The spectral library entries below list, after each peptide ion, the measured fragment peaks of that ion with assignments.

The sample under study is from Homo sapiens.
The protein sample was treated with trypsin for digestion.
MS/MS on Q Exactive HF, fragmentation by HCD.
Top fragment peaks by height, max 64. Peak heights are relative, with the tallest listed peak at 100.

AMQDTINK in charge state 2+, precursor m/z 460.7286
101.07 [13.16] (imm(Q))
104.05 [11.25] (imm(M))
110.07 [10.47]
120.08 [2.37]
127.09 [100.00]
129.10 [25.00] (y1-H2O)
130.09 [8.76] (y1-NH3)
136.08 [1.59]
147.11 [13.73] (y1)
149.08 [4.53]
155.08 [4.55]
158.09 [1.81]
166.06 [1.58]
173.13 [2.64]
175.09 [56.93] (a2)
175.12 [11.61]
184.11 [1.33]
187.14 [6.23]
198.09 [1.52]
201.12 [6.29]
203.09 [12.30] (b2)
209.09 [3.81]
217.08 [1.90] (internal-DT)
226.12 [11.67]
227.07 [1.54]
233.13 [1.93]
243.15 [1.97] (y2-H2O)
244.09 [7.93] (internal-QD)
244.13 [5.03] (y2-NH3)
244.17 [1.86]
260.11 [1.77] (internal-MQ)
260.20 [6.32]
261.16 [35.74] (y2)
272.17 [1.91]
304.21 [1.53]
310.10 [1.57]
312.16 [2.20] (internal-DTI-H2O)
327.13 [9.19] (internal-QDT-H2O)
328.11 [2.28]
330.17 [1.63] (internal-DTI)
339.41 [1.39]
345.14 [8.39] (internal-QDT)
350.68 [9.22] (y6-H2O++)
373.20 [1.27]
374.24 [9.06] (y3)
395.19 [7.17]
413.20 [4.64]
430.20 [1.28]
440.22 [2.70]
441.20 [1.65]
452.22 [1.73]
475.29 [10.79] (y4)
552.03 [1.54]
555.24 [1.55]
590.32 [13.51] (y5)
682.35 [2.01]
682.63 [1.38]
684.33 [1.34]
700.36 [8.17] (y6-H2O)
701.35 [24.57] (y6-NH3)
718.37 [20.01] (y6)
720.37 [1.37]
746.35 [1.92]
897.49 [2.12]
Confidence in the match: secure, 99%

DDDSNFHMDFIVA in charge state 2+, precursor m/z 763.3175
102.06 [7.07]
107.39 [7.01]
110.07 [11.01] (imm(H))
115.09 [8.18]
120.08 [82.47] (imm(F))
121.48 [7.40]
122.34 [6.63]
130.09 [8.83]
131.12 [46.22]
132.10 [14.16]
136.08 [28.22]
147.08 [10.88]
155.08 [12.02]
173.09 [9.86]
174.30 [6.59]
177.22 [7.12]
185.17 [6.62]
186.42 [7.01]
187.07 [8.80]
187.15 [9.02]
189.09 [13.04]
189.12 [75.83] (y2)
191.10 [15.88]
199.18 [16.97]
203.14 [8.90]
208.10 [6.98]
210.71 [25.59]
215.14 [34.81]
225.12 [29.74]
226.12 [58.69]
227.18 [10.93]
231.06 [7.62] (b2)
235.11 [10.50]
242.15 [38.31]
243.11 [6.35]
243.13 [100.00]
304.22 [10.37]
325.19 [41.65]
346.14 [10.61]
356.22 [10.37]
375.17 [10.97]
391.12 [8.12]
394.21 [16.33]
399.18 [7.94] (internal-NFH)
416.41 [7.73]
424.69 [7.78]
459.22 [7.69]
531.21 [9.37] (internal-FHMD)
541.23 [12.02]
602.32 [12.07]
604.32 [9.19]
621.85 [6.63]
642.30 [16.99]
694.23 [8.24] (b6)
732.27 [8.31]
818.20 [9.44]
831.29 [12.95] (b7)
962.33 [13.95] (b8)
1077.35 [46.07] (b9)
1081.46 [13.51]
1196.43 [13.29] (a10)
1224.43 [63.13] (b10)
1281.23 [10.66]
1283.59 [79.83]
Confidence in the match: secure, 99%

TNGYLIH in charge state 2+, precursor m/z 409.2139
101.07 [4.84]
102.06 [1.75]
110.07 [37.45] (imm(H))
113.04 [4.66]
119.08 [1.99]
120.08 [8.91]
129.07 [15.19]
129.10 [10.95]
130.09 [8.97]
131.08 [6.21]
136.08 [21.29] (imm(Y))
141.10 [1.69]
144.08 [1.47] (internal-NG-CO)
147.11 [15.73]
156.08 [100.00] (y1)
157.06 [4.94]
158.09 [1.96]
159.08 [4.87]
159.09 [6.83]
171.08 [6.61]
172.07 [2.45] (internal-NG)
173.13 [1.51]
175.07 [1.65]
175.12 [19.45]
181.06 [5.80]
183.11 [1.58]
187.14 [2.03]
193.10 [4.28] (internal-GY-CO)
199.07 [7.71] (b2-NH3)
199.18 [4.66]
201.12 [14.04]
210.91 [4.74]
216.10 [10.10] (b2)
221.09 [12.07] (internal-GY)
226.08 [1.43]
229.12 [4.35]
235.11 [4.19]
238.08 [1.64]
249.16 [2.00] (internal-YL-CO)
251.15 [4.58] (y2-H2O)
255.11 [1.76] (b3-H2O)
260.20 [4.89]
269.16 [22.95] (y2)
276.13 [1.85]
277.16 [2.06] (internal-YL)
290.11 [4.30]
294.18 [2.30]
300.10 [1.59]
318.11 [1.37]
334.18 [14.16] (internal-GYL)
335.13 [7.30] (internal-NGY)
358.16 [1.43]
373.15 [6.19]
382.25 [9.63] (y3)
391.16 [6.38]
403.20 [2.34]
431.19 [5.50]
448.22 [1.44] (internal-NGYL)
499.27 [1.92]
504.27 [1.41]
514.20 [1.67]
545.31 [1.83] (y4)
602.33 [4.99] (y5)
617.35 [1.69]
Confidence in the match: secure, 98%

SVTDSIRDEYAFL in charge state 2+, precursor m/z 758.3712
101.07 [2.06]
120.08 [100.00] (imm(F))
127.09 [2.63]
130.05 [2.23]
132.10 [9.08] (y1)
136.08 [17.88] (imm(Y))
143.12 [2.00]
147.08 [2.90]
155.08 [8.71]
159.09 [2.02]
159.11 [25.42] (a2)
166.09 [3.56]
166.77 [1.94]
169.10 [2.26] (b2-H2O)
171.11 [3.85]
183.15 [2.30]
187.11 [14.27] (b2)
191.12 [3.35] (internal-AF-CO)
199.18 [3.22]
200.63 [2.32]
201.12 [3.38] (internal-VT)
219.11 [4.19] (internal-AF)
220.01 [2.06]
226.12 [3.30]
229.12 [3.07]
235.11 [4.59] (internal-YA)
239.18 [2.38]
242.11 [7.89]
245.19 [3.26]
263.11 [3.08]
272.12 [2.24]
279.17 [21.08] (y2)
284.20 [2.29]
299.06 [2.67]
302.15 [2.31]
304.22 [2.75]
314.13 [4.74]
344.15 [4.74]
359.03 [2.95]
397.21 [3.69]
400.62 [2.20]
401.17 [39.58]
407.19 [22.51]
441.60 [2.41]
486.26 [9.24]
497.24 [2.60]
514.25 [12.15]
645.37 [2.54]
771.20 [2.18]
788.67 [2.28]
835.39 [2.94]
874.43 [3.51] (b8)
947.46 [2.96]
978.75 [2.21]
995.87 [2.28]
1003.47 [11.94] (b9)
1051.47 [9.95]
1138.54 [2.57] (a10)
1166.53 [8.83] (b10)
1209.58 [16.72] (a11)
1237.57 [23.35] (b11)
1317.87 [2.73]
1329.63 [4.54] (y11)
1384.63 [2.98] (b12)
Confidence in the match: secure, 99%

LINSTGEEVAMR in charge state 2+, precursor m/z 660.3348
101.07 [8.09]
102.06 [9.57] (imm(E))
110.07 [14.83]
115.09 [4.02]
120.08 [42.41]
129.10 [19.47]
136.08 [10.05]
147.11 [11.87]
155.08 [6.96]
159.08 [3.77] (internal-TG)
167.08 [8.23]
171.08 [8.85] (internal-ST-H2O)
174.09 [3.88] (internal-NS-CO)
175.12 [26.17] (y1)
177.09 [14.86]
187.11 [9.47]
189.09 [4.61] (internal-ST)
195.08 [9.53]
199.18 [100.00] (a2)
201.12 [24.85] (internal-EV-CO)
202.08 [10.31] (internal-NS)
213.09 [9.86]
216.10 [8.47]
226.12 [7.54]
227.18 [32.15] (b2)
228.13 [12.24] (internal-IN)
229.12 [17.40] (internal-EV)
230.15 [7.24]
242.15 [7.95]
249.12 [14.26]
258.16 [10.95]
261.16 [4.60]
277.12 [8.16]
285.12 [7.21]
286.16 [8.40]
326.17 [8.25]
341.22 [10.56] (b3)
375.20 [11.33]
375.22 [7.88]
377.20 [14.05] (y3)
413.20 [3.70]
445.17 [3.92]
446.26 [4.40]
447.27 [15.14]
474.27 [4.17]
476.27 [12.16] (y4)
489.27 [4.43]
490.27 [9.29]
491.18 [4.63]
502.25 [13.50]
587.35 [7.75]
605.31 [17.92] (y5)
630.35 [4.17]
731.39 [9.61]
734.35 [8.26] (y6)
743.44 [10.88]
791.37 [42.24] (y7)
892.42 [30.25] (y8)
979.45 [25.78] (y9)
1075.48 [7.62] (y10-H2O)
1076.48 [11.13] (y10-NH3)
1077.46 [4.37]
1092.53 [4.42]
1093.49 [73.49] (y10)
Confidence in the match: secure, 99%